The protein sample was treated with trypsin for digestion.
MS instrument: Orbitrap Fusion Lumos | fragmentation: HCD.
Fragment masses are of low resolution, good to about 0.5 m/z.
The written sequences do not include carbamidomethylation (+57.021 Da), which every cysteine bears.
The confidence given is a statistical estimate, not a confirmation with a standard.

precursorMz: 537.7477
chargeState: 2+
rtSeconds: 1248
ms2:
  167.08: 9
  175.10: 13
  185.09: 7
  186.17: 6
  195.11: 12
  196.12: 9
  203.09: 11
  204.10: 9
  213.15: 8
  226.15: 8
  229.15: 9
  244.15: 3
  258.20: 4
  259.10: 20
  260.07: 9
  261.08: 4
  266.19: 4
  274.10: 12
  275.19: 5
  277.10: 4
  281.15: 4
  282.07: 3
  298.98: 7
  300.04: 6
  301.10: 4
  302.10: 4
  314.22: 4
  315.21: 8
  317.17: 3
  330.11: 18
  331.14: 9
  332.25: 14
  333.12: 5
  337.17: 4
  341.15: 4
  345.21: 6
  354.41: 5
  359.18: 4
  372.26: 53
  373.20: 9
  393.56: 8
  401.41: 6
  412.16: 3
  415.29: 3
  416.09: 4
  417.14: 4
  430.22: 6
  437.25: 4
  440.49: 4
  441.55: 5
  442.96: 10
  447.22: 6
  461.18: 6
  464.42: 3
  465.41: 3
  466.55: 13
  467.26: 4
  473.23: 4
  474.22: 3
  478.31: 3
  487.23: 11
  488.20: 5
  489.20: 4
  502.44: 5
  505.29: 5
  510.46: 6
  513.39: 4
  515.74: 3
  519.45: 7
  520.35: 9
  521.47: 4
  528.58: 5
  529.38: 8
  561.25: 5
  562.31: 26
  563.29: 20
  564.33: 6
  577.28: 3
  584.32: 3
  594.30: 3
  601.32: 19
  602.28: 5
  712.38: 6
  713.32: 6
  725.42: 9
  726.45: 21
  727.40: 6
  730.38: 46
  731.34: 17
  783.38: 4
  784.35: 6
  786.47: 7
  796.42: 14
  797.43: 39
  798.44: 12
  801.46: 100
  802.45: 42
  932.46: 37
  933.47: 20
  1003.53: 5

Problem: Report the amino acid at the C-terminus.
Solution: K (lysine).

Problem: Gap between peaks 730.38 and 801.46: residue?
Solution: The residue matching the gap of 71.08 is alanine (A), residue mass 71.04.

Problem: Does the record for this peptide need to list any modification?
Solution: Nope.

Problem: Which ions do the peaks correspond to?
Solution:
  275.19 y2 +QK
  372.26 y3 +P
  487.23 y4 +D
  601.32 y5 +N
  730.38 y6 +E
  801.46 y7 +A
  932.46 y8 +M
  1003.53 y9 +A
  274.10 b3 +AAM
  345.21 b4 +A
  258.20 y2-NH3
  584.32 y5-NH3
  712.38 y6-H2O
  784.35 y7-NH3
  317.17 a4
  373.20 y3 iso1
  488.20 y4 iso1
  602.28 y5 iso1
  731.34 y6 iso1
  802.45 y7 iso1
  933.47 y8 iso1

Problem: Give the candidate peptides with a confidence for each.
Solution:
1) AAMAENDPQK: very strong, 99%